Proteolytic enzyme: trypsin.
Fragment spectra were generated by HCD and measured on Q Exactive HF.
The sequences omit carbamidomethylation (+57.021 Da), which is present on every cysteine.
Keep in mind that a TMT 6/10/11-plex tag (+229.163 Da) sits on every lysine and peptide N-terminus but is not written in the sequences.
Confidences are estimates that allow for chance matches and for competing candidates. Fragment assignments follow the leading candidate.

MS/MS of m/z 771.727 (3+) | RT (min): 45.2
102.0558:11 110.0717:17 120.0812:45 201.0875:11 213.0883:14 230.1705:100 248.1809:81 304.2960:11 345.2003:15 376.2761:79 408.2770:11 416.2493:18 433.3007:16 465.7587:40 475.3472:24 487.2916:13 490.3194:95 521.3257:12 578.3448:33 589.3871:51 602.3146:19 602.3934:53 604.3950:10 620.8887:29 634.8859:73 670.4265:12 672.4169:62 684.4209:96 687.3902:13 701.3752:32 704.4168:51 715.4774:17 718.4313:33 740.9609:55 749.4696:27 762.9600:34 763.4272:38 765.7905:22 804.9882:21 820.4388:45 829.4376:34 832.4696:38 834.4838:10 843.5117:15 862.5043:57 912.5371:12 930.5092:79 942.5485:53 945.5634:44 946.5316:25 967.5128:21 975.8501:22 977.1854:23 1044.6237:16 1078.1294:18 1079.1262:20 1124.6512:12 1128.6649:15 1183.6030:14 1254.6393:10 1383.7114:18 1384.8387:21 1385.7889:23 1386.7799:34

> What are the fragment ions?
376.2761 y_1 +K, 475.3472 y_2 +V, 604.3950 y_3 +E, 718.4313 y_5 +GG, 930.5092 y_7 +PD, 465.7587 y_7 2+, 763.4272 b_5, 820.4388 b_6 +G, 967.5128 b_7 +F, 1183.6030 b_9 +SE, 1254.6393 b_10 +A, 102.0558 imm. E, 120.0812 imm. F, 230.1705 cleaved tag

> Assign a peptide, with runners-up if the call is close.
FESGLGFSEAEPDGGEVK
Certainty: secure

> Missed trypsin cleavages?
None present.

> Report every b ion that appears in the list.
b5, b6, b7, b9 and b10.

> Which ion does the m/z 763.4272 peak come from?
That peak, m/z 763.4272, is b_5: the first 5 residues (FESGL), charge 1+.